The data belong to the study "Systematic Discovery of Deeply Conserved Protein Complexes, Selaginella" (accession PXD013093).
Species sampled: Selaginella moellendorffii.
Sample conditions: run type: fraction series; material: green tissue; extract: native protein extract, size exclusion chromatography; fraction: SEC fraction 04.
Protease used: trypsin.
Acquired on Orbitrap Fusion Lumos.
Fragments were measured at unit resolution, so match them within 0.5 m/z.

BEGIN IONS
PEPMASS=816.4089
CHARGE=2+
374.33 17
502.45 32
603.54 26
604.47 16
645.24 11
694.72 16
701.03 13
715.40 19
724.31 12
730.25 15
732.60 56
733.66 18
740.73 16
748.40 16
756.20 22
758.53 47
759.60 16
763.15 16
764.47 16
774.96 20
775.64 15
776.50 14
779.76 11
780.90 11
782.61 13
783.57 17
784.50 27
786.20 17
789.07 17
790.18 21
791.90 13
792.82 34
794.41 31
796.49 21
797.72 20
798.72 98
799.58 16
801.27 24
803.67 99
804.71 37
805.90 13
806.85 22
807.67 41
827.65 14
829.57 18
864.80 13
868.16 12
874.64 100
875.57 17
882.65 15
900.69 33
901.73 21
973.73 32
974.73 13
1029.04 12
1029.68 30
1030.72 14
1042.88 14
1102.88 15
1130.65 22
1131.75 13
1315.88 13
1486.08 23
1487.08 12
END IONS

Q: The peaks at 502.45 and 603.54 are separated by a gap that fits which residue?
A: The peaks are 101.09 apart, matching threonine (T) with residue mass 101.05.

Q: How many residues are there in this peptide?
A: Peptide length = 17 residues.

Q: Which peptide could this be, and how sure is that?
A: ALTDEEVAAETGAGAVK, probability 99%

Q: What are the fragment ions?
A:
374.33: y4+
502.45: y6+
603.54: y7+
732.60: y8+
733.66: y8+ 13C
758.53: b7+
759.60: b7+ 13C
803.67: y9+
804.71: y9+ 13C
807.67: precursor-H2O++
829.57: b8+
874.64: y10+
875.57: y10+ 13C
882.65: b9-H2O+
900.69: b9+
901.73: b9+ 13C
973.73: y11+
974.73: y11+ 13C
1029.68: b10+
1030.72: b10+ 13C
1102.88: y12+
1130.65: b11+
1131.75: b11+ 13C
1315.88: b14+

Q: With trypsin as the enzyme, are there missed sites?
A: No site was missed.

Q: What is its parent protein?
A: Splicing factor 3A subunit 1 (SELMODRAFT_114587, D8SDB1), residues 342 to 358; the same sequence is also encoded elsewhere (other genes: 1).